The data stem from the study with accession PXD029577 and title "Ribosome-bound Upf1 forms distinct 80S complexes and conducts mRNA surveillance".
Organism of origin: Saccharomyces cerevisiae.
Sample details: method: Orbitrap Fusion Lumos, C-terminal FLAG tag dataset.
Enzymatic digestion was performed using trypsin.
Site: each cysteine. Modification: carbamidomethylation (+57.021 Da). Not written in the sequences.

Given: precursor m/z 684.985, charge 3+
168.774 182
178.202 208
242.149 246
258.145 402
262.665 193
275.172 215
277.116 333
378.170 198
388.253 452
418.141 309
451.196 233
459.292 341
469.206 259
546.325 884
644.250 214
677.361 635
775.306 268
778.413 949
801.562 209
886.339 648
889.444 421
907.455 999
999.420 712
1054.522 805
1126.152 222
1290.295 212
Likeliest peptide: FGYTCEQLFETMSALQK, very strong, 99%
Modifications: only the fixed ones; Monoisotopic mass: 2051.9332 Da; Explained intensity: 82%; Organism: Saccharomyces cerevisiae; Neutral mass: 2051.933 Da
Peak identities:
168.774 182 ?
178.202 208 ?
242.149 246 int(QL)
258.145 402 y2-NH3
262.665 193 ?
275.172 215 y2
277.116 333 int(FE)
378.170 198 ?
388.253 452 y3
418.141 309 int(CEQ)
451.196 233 b4-H2O
459.292 341 y4
469.206 259 b4
546.325 884 y5
644.250 214 ?
677.361 635 y6
775.306 268 ?
778.413 949 y7
801.562 209 ?
886.339 648 b7
889.444 421 y8-H2O
907.455 999 y8
999.420 712 b8
1054.522 805 y9
1126.152 222 ?
1290.295 212 ?